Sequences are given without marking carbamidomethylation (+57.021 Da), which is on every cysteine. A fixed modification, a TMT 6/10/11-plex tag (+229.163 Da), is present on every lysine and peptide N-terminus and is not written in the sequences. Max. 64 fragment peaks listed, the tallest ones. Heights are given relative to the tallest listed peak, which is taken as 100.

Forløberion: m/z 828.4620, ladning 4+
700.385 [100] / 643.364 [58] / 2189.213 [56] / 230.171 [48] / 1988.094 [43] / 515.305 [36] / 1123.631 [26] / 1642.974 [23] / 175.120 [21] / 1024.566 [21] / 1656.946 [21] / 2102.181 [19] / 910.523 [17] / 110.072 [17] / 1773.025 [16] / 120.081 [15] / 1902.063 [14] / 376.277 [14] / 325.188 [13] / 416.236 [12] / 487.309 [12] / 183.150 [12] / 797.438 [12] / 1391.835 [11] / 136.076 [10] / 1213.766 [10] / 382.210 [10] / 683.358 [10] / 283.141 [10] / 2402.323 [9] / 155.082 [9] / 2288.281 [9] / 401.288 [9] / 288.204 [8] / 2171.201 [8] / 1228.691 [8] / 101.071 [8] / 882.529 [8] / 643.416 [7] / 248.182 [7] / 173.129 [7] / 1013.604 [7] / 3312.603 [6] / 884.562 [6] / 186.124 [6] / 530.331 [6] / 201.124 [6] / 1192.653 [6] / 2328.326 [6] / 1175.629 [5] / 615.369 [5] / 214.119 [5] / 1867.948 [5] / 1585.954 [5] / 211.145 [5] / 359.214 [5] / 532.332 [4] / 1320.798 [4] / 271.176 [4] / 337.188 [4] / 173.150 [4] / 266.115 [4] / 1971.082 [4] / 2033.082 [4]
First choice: EGVQGPLNVSLSEEGKSQEQILEILR
Probability correct: 0.99
Modified residues: only the fixed ones; Cleavages seen: 20 of 25; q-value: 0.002; Protein match: Nucleoprotein TPR (TPR, P12270); Protein positions: 1176-1201; Measured neutral mass: 3309.819 Da; Residues the ladder does not order: S10-L11, S12-E14, S17-Q18, Q20-I21
Fragment assignments:
Imm-Q	101.071
GP internal	155.082
SL-CO internal	173.129
y(1)+	175.120
PL-CO internal	183.150
NV-CO internal	186.124
SL internal	201.124
PL internal	211.145
NV internal	214.119
tag ion	230.171
y(2)-NH3+	271.176
QGP internal	283.141
y(2)+	288.204
PLN internal	325.188
b(1)+	359.214
VQGP internal	382.210
y(3)+	401.288
b(2)+	416.236
a(3)+	487.309
b(3)+	515.305
y(4)+	530.331
a(4)+	615.369
b(4)+	643.364
y(5)+	643.416
b(5)-NH3+	683.358
b(5)+	700.385
b(6)+	797.438
a(7)+	882.529
y(7)+	884.562
b(7)+	910.523
y(8)+	1013.604
b(8)+	1024.566
b(9)+	1123.631
b(10)-H2O+	1192.653
y(10)+	1228.691
y(11)+	1585.954
y(12)+	1642.974
y(15)-NH3+	1971.082
y(15)+	1988.094
y(17)-NH3+	2171.201

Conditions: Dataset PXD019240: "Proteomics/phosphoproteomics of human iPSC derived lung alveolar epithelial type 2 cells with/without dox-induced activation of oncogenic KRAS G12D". The sample was obtained from Homo sapiens. Sample details: strain: iPSC line with NKX2-1 GFP and SFTPC tdTomato reporters; material: iPSC-derived alveolar epithelial type 2 cells; genotype: doxycycline-inducible KRAS G12D in AAVS1; extract: whole proteome; tmt mix: doxycycline vs vehicle. Digestion was done with trypsin. The experiment used Q Exactive HF-X as its mass spectrometer. Peaks come from MaxQuant's processed lists, in which most multiply charged fragments are given as 1+.